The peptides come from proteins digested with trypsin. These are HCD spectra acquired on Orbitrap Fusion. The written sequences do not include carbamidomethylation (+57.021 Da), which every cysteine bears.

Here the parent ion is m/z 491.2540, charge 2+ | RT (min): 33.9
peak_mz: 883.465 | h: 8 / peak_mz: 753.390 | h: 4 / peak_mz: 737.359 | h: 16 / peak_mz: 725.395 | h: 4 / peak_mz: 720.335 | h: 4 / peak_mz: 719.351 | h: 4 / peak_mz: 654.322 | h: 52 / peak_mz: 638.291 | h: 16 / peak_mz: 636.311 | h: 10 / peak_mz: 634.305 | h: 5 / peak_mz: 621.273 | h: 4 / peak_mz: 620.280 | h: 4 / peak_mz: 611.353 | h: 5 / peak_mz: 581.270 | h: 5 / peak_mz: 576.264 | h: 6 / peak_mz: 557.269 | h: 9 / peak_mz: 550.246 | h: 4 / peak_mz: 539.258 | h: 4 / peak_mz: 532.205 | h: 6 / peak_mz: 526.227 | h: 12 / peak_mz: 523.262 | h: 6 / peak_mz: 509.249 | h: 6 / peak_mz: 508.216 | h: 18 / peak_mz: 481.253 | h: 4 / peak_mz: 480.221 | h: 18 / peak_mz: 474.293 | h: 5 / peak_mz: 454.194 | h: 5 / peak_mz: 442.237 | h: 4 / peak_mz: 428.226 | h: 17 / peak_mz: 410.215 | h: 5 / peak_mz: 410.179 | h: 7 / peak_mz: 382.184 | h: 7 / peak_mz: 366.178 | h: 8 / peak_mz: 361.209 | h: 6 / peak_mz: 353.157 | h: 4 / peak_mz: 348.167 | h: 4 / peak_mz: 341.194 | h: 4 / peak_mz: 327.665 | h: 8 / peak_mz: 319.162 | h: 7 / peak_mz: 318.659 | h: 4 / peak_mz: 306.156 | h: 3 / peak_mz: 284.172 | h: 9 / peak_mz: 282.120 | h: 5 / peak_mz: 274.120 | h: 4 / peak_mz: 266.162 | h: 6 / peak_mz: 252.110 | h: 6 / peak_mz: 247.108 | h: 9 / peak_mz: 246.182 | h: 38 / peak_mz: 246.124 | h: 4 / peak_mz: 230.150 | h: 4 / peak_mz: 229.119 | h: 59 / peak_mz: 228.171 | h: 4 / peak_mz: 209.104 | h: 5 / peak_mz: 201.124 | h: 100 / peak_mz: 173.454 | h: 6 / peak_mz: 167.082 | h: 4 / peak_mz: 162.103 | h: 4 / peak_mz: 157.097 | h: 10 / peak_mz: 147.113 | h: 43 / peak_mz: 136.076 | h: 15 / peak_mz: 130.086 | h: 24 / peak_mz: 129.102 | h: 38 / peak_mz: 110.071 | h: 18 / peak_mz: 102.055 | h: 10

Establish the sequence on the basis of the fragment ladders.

The neutral mass is 980.493 Da for the 2+ precursor at m/z 491.2540.

y ladder (C-terminus first), start = water + proton (19.018):
y1 147.113: +128.095 = K
y2 284.172: +137.059 = H
y3 341.194: +57.022 = G
y4 428.226: +87.032 = S
y5 557.269: +129.043 = E
y6 654.322: +97.053 = P
y7 753.390: +99.068 = V
Delta (MH+ - last y): 228.11 = possibly D + L/I, or E + V, or M + P

These steps get as far as [gap 228.11]VPESGHK, leaving the gaps open.

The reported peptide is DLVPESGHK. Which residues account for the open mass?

DL weighs 228.111, for the gap of 228.11.
Peptide mass: 980.493 Da (calculated).

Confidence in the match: almost certain
Annotated peaks:
mz,ion
147.113,y1
284.172,y2
341.194,y3
428.226,y4
557.269,y5
654.322,y6
327.665,y6^2
753.390,y7
229.119,b2
129.102,y1-H2O
130.086,y1-NH3
266.162,y2-H2O
410.215,y4-H2O
539.258,y5-H2O
636.311,y6-H2O
318.659,y6-H2O^2
201.124,a2
282.120,SGH internal
508.216,PESGH internal
102.055,imm E
110.071,imm H